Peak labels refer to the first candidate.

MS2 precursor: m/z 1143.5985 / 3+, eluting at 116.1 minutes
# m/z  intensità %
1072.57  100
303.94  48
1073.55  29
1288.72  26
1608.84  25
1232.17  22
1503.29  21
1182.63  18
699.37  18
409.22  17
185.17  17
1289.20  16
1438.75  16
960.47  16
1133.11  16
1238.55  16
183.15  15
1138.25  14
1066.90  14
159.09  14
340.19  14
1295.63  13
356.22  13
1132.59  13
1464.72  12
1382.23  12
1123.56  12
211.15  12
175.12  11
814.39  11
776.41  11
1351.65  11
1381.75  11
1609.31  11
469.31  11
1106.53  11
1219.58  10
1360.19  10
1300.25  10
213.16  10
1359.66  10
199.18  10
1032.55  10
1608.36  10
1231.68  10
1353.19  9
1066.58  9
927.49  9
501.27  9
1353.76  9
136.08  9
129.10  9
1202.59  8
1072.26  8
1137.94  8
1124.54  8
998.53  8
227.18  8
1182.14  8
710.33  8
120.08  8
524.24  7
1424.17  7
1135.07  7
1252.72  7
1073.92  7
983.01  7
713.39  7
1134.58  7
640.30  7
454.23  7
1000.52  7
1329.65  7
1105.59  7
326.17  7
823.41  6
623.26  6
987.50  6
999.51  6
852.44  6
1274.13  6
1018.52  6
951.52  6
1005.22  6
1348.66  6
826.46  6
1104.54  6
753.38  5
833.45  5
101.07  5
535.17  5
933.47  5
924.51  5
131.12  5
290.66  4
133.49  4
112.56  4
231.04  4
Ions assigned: y1 +R at 175.12, y3 +YA at 409.22, y4 +D at 524.24, y5 +W at 710.33, y6 +L at 823.41, y7 +H at 960.47, y9 +DY at 1238.55, y10 +L at 1351.65, y11 +L at 1464.72, y20^2 at 1202.59, y22^2 +GE at 1295.63, y23^2 +K at 1359.66, b2 +LL at 227.18, b3 +E at 356.22, b4 +L at 469.31, b14^2 at 776.41, b18^2 at 983.01, b17-H2O^2 at 924.51, a2 at 199.18, parent-NH3^3 at 1137.94, int. PVE at 326.17, imm Y at 136.08, imm W at 159.09
Match: LLELLEKGENSPVEINSVLLDYHLWDYAR
ID confidence: 0.99
Chemical formula: C157H242N38O48; Error: +2.1 ppm; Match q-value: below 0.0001; Protein: Queuosine 5'-phosphate N-glycosylase/hydrolase (QNG1, G3X8U3)

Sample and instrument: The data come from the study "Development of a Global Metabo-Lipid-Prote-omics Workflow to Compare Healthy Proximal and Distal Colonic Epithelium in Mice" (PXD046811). Organism(s): Mus musculus. Experimental condition: genotype: wild type; health: healthy. The digest was prepared with trypsin. Tandem mass spectra were obtained on Q Exactive HF-X by means of HCD fragmentation.